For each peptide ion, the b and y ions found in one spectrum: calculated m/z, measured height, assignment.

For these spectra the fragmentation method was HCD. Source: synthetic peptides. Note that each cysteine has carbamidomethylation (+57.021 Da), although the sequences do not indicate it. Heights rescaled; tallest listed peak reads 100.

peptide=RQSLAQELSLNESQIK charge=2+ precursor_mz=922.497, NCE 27
147.113:52 = y1|260.197:67 = y2|
285.167:10 = b2|372.199:10 = b3|
388.255:24 = y3|475.287:71 = y4|
485.283:24 = b4|507.272:10 = b9++|
556.320:24 = b5|604.330:19 = y5|
620.836:14 = b11++|684.379:33 = b6|
685.357:71 = b12++|718.373:33 = y6|
728.873:24 = b13++|792.902:24 = b14++|
813.421:62 = b7|831.457:19 = y7|
849.444:38 = b15++|918.489:43 = y8|
926.505:100 = b8|1013.537:48 = b9|
1031.573:24 = y9|1126.621:67 = b10|
1160.616:10 = y10|1240.664:33 = b11|
1288.674:10 = y11|1369.707:62 = b12|
1456.739:38 = b13|1584.798:62 = b14|
1697.882:29 = b15

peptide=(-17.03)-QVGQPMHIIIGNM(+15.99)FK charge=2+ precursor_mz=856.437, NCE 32
147.113:27 = y1|211.108:13 = b2|
268.129:9 = b3|294.181:45 = y2|
396.188:100 = b4|441.217:15 = y3|
493.241:43 = b5|494.258:7 = b9++|
544.800:26 = y9++|550.800:2 = b10++|
555.260:8 = y4|610.320:2 = y10++|
612.281:45 = y5|624.281:10 = b6|
658.846:32 = y11++|709.850:6 = b13++|
725.365:35 = y6|751.386:3 = y13++|
761.340:80 = b7|838.449:47 = y7|
874.424:55 = b8|951.533:26 = y8|
987.508:49 = b9|1088.592:21 = y9|
1100.592:28 = b10|1157.614:10 = b11|
1219.633:4 = y10|1271.656:19 = b12|
1316.685:18 = y11|1418.692:4 = b13|
1501.765:3 = y13|1565.760:2 = b14

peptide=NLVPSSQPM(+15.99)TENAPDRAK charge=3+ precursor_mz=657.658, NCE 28
228.134:32 = b2|327.203:30 = b3|
374.251:3 = y3|586.331:5 = y5|
623.298:7 = y11++|657.368:11 = y6|
687.328:1 = y12++|730.844:4 = y13++|
771.411:3 = y7|774.360:5 = y14++|
822.886:100 = y15++|872.420:14 = y16++|
900.453:1 = y8|1001.501:1 = y9|
1245.589:12 = y11

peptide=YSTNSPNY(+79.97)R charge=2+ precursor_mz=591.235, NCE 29
175.119:5 = y1|251.103:22 = b2|
315.126:7 = y4++|358.642:2 = y5++|
415.663:2 = y6++|418.149:6 = y2|
466.193:17 = b4|509.703:3 = y8++|
532.192:6 = y3|553.225:7 = b5|
629.244:100 = y4|716.276:69 = y5|
830.319:41 = y6|931.367:42 = y7|
1018.399:25 = y8

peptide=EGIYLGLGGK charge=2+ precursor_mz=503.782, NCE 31
147.113:4 = y1|187.071:16 = b2|
204.134:7 = y2|261.156:29 = y3|
300.155:7 = b3|354.208:5 = y7++|
374.240:9 = y4|431.261:100 = y5|
463.219:1 = b4|544.345:57 = y6|
707.409:53 = y7|820.493:4 = y8|
877.514:4 = y9

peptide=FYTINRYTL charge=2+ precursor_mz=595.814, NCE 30
132.102:4 = y1|233.150:6 = y2|
311.139:21 = b2|412.187:8 = b3|
530.267:1 = b8++|552.314:4 = y4|
666.357:30 = y5|779.441:26 = y6|
795.415:4 = b6|880.489:100 = y7|
958.478:4 = b7|1043.552:11 = y8|
1059.526:2 = b8

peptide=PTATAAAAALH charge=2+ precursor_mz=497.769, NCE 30
199.108:77 = b2|340.198:27 = y3|
371.193:21 = b4|411.235:20 = y4|
442.230:13 = b5|482.272:30 = y5|
513.267:10 = b6|553.309:47 = y6|
584.304:9 = b7|624.346:66 = y7|
655.341:16 = b8|796.431:100 = y9|
897.479:57 = y10

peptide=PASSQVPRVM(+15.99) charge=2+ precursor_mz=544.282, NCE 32
166.053:27 = y1|169.097:58 = b2|
256.129:26 = b3|343.161:5 = b4|
421.223:5 = y3|471.220:15 = b5|
518.276:79 = y4|570.288:11 = b6|
617.344:35 = y5|745.403:22 = y6|
832.435:29 = y7|919.467:100 = y8|
990.504:52 = y9

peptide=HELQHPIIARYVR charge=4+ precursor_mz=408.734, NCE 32
175.119:9 = y1|267.109:16 = b2|
274.187:2 = y2|323.159:3 = b5++|
329.875:16 = y8+++|332.698:2 = y5++|
375.561:3 = y9+++|380.193:10 = b3|
389.240:27 = y6++|428.227:1 = b7++|
437.251:3 = y3|445.782:32 = y7++|
494.309:100 = y8++|508.251:23 = b4|
562.838:8 = y9++|626.867:3 = y10++|
645.310:4 = b5|777.473:2 = y6

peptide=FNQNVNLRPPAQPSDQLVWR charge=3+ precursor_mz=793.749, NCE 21
175.119:1 = y1|262.119:16 = b2|
361.198:2 = y2|390.177:16 = b3|
493.762:4 = b8++|500.764:17 = y8++|
504.220:9 = b4|542.288:1 = b9++|
564.793:2 = y9++|603.289:24 = b5|
626.333:3 = b11++|690.363:19 = b12++|
697.365:39 = y12++|717.331:3 = b6|
775.415:47 = y13++|782.405:17 = b14++|
816.436:1 = y6|830.416:6 = b7|
831.957:20 = y14++|888.979:100 = y15++|
938.513:29 = y16++|986.517:13 = b8|
995.534:40 = y17++|1000.521:25 = y8|
1010.024:1 = b18++|1059.564:22 = y18++|
1128.580:2 = y9|1379.718:2 = b12|
1393.722:2 = y12

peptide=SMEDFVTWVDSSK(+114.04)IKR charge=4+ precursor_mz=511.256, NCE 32
175.119:15 = y1|219.080:15 = b2|
303.214:9 = y2|329.722:1 = y4++|
348.122:6 = b3|373.238:6 = y5++|
411.563:3 = y9+++|416.298:8 = y3|
416.754:36 = y6++|463.149:19 = b4|
474.267:75 = y7++|523.801:100 = y8++|
610.218:21 = b5|616.841:53 = y9++|
658.436:4 = y4|667.365:53 = y10++|
709.286:8 = b6|716.899:8 = y11++|
745.468:13 = y5|790.433:3 = y12++|
810.334:3 = b7|832.500:19 = y6|
947.527:46 = y7|1046.595:24 = y8

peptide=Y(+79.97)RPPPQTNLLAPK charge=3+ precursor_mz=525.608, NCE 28
147.113:13 = y1|244.166:48 = y2|
249.099:4 = b3++|297.625:50 = b4++|
315.203:24 = y3|346.152:34 = b5++|
400.138:56 = b2|410.181:18 = b6++|
428.287:22 = y4|460.705:8 = b7++|
497.191:100 = b3|517.726:7 = b8++|
539.816:3 = y10++|541.371:19 = y5|
588.343:9 = y11++|594.244:23 = b4|
655.414:26 = y6|756.461:59 = y7|
819.355:20 = b6|884.520:12 = y8|
981.573:7 = y9|1034.446:2 = b8

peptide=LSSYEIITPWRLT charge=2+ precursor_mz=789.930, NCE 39
201.123:21 = b2|233.150:2 = y2|
288.155:9 = b3|389.251:12 = y3|
451.219:3 = b4|575.330:7 = y4|
580.261:13 = b5|672.383:100 = y5|
693.345:3 = b6|730.401:5 = b12++|
773.430:80 = y6|886.515:89 = y7|
999.599:55 = y8|1128.641:33 = y9|
1291.704:9 = y10|1378.737:9 = y11|
1465.769:6 = y12